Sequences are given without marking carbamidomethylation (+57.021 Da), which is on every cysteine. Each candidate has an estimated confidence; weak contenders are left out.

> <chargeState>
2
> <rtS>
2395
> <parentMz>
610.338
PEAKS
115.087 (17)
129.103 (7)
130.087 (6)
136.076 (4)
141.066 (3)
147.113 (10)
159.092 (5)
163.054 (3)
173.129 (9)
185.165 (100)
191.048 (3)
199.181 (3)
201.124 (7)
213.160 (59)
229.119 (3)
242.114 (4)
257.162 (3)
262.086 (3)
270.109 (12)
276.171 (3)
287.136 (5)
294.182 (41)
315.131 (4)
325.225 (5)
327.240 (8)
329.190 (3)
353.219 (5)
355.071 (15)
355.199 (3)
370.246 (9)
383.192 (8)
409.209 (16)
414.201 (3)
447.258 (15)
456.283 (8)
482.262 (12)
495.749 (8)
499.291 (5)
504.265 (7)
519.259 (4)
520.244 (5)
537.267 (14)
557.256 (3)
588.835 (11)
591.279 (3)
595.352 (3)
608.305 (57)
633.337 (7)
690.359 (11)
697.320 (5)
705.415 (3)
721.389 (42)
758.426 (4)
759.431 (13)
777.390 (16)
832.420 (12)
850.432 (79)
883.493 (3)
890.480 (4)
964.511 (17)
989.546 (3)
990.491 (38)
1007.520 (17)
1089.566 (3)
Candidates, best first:
- LVR(cit)EIAQDFK - very high
Modified residues: citrullination on R3; Formula: C55H90N14O17; Calculated monoisotopic mass: 1218.6608 Da; Intensity explained: 70%; Bonds covered: 8 of 9; Order taken from the database: L1-V2
Ions assigned: 185.165 a2+, 850.432 y7+, 213.160 b2+, 608.305 y5+, 721.389 y6+, 294.182 y2+, 990.491 y8-NH3+, 1007.520 y8+, 409.209 y3+, 537.267 y4+, 832.420 y7-H2O+, 482.262 b4-NH3+, 147.113 y1+, 370.246 b3+, 495.749 y8-NH3++, 504.265 y8++, 129.103 y1-H2O+, 130.087 y1-NH3+, 353.219 b3-NH3+, 520.244 y4-NH3+, 499.291 b4+, 287.136 int(R(cit)E), 519.259 y4-H2O+, 315.131 int(AQD), 1089.566 y9-NH3+, 257.162 int(VR(cit)), 595.352 b5-NH3+, 276.171 y2-H2O+, 591.279 y5-NH3+

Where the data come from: Sample organism: Homo sapiens. The proteins underwent trypsin digestion. Fragmentation mode: HCD.